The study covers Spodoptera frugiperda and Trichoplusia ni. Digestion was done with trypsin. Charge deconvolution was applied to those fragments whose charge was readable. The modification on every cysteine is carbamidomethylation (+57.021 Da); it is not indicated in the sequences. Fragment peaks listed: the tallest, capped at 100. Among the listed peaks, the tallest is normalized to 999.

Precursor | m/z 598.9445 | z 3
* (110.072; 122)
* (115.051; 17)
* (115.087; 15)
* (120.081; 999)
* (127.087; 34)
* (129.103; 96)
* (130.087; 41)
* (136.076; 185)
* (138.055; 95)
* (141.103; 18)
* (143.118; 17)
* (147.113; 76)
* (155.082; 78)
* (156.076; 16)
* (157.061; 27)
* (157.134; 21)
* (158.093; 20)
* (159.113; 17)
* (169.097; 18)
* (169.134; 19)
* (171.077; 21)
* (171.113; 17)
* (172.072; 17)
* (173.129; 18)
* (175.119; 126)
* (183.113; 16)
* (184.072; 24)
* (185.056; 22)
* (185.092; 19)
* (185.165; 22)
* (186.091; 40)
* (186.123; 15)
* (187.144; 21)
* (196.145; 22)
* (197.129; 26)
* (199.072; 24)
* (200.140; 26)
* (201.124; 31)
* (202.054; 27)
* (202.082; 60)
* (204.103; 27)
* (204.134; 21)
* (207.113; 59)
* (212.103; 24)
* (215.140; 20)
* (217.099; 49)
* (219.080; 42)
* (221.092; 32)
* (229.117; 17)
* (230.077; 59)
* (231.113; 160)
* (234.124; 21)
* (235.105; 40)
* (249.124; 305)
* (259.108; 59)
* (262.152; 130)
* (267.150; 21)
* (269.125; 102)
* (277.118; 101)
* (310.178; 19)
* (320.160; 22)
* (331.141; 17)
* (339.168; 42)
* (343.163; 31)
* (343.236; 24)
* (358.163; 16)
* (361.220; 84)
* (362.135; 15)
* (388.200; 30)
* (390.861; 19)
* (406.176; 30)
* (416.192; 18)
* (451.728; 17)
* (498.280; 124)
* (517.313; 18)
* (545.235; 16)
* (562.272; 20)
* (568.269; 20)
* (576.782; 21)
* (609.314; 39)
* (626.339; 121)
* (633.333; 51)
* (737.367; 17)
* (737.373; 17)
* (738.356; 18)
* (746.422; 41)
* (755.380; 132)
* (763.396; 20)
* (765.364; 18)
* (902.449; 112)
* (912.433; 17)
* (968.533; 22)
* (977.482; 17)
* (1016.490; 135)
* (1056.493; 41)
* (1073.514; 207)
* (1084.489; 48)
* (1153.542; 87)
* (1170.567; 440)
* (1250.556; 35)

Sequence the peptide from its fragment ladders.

The precursor, m/z 598.9445 with charge state 3+, has neutral mass 1793.812 Da.

y-ion series, C-terminus onward, starting at 19.018 (water plus a proton):
y1 175.119: +156.101 = R
y2 262.152: +87.033 = S
y3 361.220: +99.068 = V
y4 498.280: +137.060 = H
y5 626.339: +128.059 = Q
y6 755.380: +129.041 = E
y7 902.449: +147.069 = F
y8 1016.490: +114.041 = N
y9 1073.514: +57.024 = G
y10 1170.567: +97.053 = P
Last y ion to whole peptide (MH+): 624.25 = a stretch of undetermined residues

Partial sequence: <624.25>PGNFEQHVSR.

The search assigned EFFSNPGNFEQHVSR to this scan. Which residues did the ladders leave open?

624.25 = EFFSN (calculated 624.254)
The peptide's calculated mass is 1793.812 Da.

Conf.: 99%
Matched peaks: 175.119 -> y(1) | 262.152 -> y(2) | 361.220 -> y(3) | 498.280 -> y(4) | 626.339 -> y(5) | 755.380 -> y(6) | 902.449 -> y(7) | 451.728 -> y(7)++ | 1016.490 -> y(8) | 1073.514 -> y(9) | 1170.567 -> y(10) | 277.118 -> b(2) | 158.093 -> y(1)-NH3 | 609.314 -> y(5)-NH3 | 737.367 -> y(6)-H2O | 738.356 -> y(6)-NH3 | 1056.493 -> y(9)-NH3 | 1153.542 -> y(10)-NH3 | 576.782 -> y(10)-H2O++ | 259.108 -> b(2)-H2O | 406.176 -> b(3)-H2O | 249.124 -> a(2) | 127.087 -> int(PG-CO) | 155.082 -> int(PG) | 172.072 -> int(GN) | 184.072 -> int(SN-H2O) | 202.082 -> int(SN) | 212.103 -> int(NP) | 269.125 -> int(NPG) | 416.192 -> int(PGNF) | 545.235 -> int(PGNFE) | 110.072 -> Imm-H | 120.081 -> Imm-F